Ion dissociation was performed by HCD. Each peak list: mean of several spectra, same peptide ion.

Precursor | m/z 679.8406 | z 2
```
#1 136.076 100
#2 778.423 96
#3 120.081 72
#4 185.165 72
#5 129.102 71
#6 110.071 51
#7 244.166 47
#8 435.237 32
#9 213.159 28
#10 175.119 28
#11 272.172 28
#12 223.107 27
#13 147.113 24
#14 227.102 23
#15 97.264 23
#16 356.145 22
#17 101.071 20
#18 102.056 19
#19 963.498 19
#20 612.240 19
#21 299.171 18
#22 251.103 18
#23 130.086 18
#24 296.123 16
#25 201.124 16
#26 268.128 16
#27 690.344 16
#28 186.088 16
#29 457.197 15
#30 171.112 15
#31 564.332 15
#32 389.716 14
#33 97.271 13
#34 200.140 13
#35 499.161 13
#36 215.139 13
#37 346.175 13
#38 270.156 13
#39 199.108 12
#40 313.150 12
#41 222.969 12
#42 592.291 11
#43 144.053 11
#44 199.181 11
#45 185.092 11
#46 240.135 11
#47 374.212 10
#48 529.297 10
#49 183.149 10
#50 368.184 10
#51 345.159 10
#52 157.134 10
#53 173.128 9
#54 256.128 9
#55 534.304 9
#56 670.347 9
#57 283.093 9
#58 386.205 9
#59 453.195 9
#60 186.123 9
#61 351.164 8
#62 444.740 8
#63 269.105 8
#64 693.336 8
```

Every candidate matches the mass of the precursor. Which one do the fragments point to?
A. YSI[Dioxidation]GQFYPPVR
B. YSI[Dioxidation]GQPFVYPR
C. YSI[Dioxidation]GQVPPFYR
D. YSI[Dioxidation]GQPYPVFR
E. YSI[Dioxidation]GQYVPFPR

YSI[Dioxidation]GQPFVYPR, candidate B.

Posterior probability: 0.99
Interpreted peaks: 136.076 -> imm. Y, 778.423 -> y6, 120.081 -> imm. F, 435.237 -> y3, 175.119 -> y1, 272.172 -> y2, 223.107 -> a2, 101.071 -> imm. Q, 963.498 -> y8, 251.103 -> b2, 389.716 -> y6++, 368.184 -> a3, 534.304 -> y4, 453.195 -> b4